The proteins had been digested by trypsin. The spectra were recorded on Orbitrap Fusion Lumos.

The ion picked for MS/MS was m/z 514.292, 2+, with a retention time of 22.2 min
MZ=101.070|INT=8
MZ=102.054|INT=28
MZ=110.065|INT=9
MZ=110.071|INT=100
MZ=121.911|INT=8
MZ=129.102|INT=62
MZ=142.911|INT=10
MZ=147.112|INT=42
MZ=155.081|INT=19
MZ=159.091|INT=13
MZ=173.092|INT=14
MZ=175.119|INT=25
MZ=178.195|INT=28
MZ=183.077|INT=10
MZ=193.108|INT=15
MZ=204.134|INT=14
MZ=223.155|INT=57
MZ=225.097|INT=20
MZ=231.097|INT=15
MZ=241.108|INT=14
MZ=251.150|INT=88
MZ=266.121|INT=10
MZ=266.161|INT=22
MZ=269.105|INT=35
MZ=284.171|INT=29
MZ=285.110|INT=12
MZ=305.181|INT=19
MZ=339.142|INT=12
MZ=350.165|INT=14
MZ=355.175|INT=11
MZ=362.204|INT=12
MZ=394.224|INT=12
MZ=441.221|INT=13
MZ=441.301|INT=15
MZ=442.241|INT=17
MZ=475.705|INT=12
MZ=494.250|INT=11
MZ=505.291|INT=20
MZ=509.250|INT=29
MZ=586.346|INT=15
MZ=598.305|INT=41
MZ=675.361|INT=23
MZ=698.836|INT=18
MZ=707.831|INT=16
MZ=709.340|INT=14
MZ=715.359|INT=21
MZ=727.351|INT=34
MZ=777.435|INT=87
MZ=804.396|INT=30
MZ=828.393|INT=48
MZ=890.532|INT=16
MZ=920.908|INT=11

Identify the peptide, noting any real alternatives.
HLHVVHTGK
Assignment confidence: 0.99

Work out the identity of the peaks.
y(1) = 147.11, y(2) = 204.13, y(3) = 305.18, y(4) = 442.24, y(7) = 777.44, b(2) = 251.15, b(5) = 586.35, b(6)++ = 362.20, y(1)-H2O = 129.10, a(2) = 223.16, prec-H2O++ = 505.29, imm H = 110.07

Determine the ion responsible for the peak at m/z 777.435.
That's y(7) at m/z 777.435, in other words the last 7 residues (HVVHTGK), charge 1+.

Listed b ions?
b2, b5 and b6.